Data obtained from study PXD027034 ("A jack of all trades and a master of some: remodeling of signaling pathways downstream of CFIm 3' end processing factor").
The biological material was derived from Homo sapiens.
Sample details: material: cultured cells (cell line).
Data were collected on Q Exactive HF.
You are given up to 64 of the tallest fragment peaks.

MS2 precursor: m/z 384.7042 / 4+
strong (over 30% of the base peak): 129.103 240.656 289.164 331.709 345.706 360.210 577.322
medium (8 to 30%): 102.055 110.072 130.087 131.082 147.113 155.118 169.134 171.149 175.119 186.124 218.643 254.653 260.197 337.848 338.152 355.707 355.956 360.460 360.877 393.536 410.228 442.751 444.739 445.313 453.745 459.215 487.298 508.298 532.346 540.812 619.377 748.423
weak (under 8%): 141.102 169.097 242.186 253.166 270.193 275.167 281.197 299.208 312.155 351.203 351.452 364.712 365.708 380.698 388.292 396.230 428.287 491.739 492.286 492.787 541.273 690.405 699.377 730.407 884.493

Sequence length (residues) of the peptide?
It contains 13 residues.

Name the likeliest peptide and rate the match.
LRTHS(+79.97)IESSGKLK
Certainty: 0.98

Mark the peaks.
102.055 [Imm-E], 110.072 [Imm-H], 129.103 [y1-H2O], 130.087 [y1-NH3], 147.113 [y1], 186.124 [b3 2+], 242.186 [y2-H2O], 253.166 [b2-NH3], 254.653 [b4 2+], 260.197 [y2], 270.193 [b2], 289.164 [b5-H3PO4 2+], 299.208 [internal GKL], 338.152 [b5 2+], 345.706 [b6-H3PO4 2+], 360.210 [prec-H3PO4 4+], 360.460 [prec-H3PO4 4+ 13C], 365.708 [y7-H2O 2+], 388.292 [y3], 410.228 [b7-H3PO4 2+], 428.287 [y4-NH3], 445.313 [y4], 453.745 [b8-H3PO4 2+], 459.215 [b7 2+], 508.298 [b4], 532.346 [y5], 577.322 [b5-H3PO4], 619.377 [y6], 690.405 [b6-H3PO4], 730.407 [y7-H2O], 748.423 [y7]